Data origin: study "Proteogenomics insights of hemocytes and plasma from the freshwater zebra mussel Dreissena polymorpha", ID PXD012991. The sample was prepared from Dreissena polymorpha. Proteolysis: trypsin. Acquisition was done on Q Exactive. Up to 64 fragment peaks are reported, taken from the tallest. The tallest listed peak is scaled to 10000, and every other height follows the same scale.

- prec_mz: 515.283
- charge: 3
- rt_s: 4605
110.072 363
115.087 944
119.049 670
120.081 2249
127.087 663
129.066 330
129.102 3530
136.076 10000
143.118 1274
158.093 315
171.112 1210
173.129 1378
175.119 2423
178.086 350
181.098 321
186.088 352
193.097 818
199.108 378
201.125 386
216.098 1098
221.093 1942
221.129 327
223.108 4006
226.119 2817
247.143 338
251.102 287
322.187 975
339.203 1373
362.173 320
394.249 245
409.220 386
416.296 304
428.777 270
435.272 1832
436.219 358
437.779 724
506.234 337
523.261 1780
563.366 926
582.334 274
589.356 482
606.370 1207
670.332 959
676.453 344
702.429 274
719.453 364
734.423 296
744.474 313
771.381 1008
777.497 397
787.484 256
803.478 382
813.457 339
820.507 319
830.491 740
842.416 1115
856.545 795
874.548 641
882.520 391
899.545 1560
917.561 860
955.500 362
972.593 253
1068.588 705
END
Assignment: YGVSGYPTLK[Carbamyl]IFR
Confidence: 90%
Alternatives: none
PTMs: carbamylation on K10 | Formula: C73H110N18O19 | Intensity explained: 45% | Bond coverage: 8 of 12 | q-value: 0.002 | Source protein: Protein disulfide-isomerase (DPMN_114495, A0A9D4QRL5) | Location: 87-99 | Observed mass: 1542.827 Da
Matched peaks: 175.119 is y1 +R; 322.187 is y2 +F; 435.272 is y3 +I; 606.370 is y4 +K[Carbamyl]; 719.453 is y5 +L; 820.507 is y6 +T; 917.561 is y7 +P; 221.093 is b2 +YG; 158.093 is y1-NH3; 589.356 is y4-NH3; 702.429 is y5-NH3; 803.478 is y6-NH3; 899.545 is y7-H2O; 193.097 is a2; 171.112 is int PT-CO; 181.098 is int PT-H2O; 199.108 is int PT; 362.173 is int YPT; 120.081 is immonium F; 136.076 is immonium Y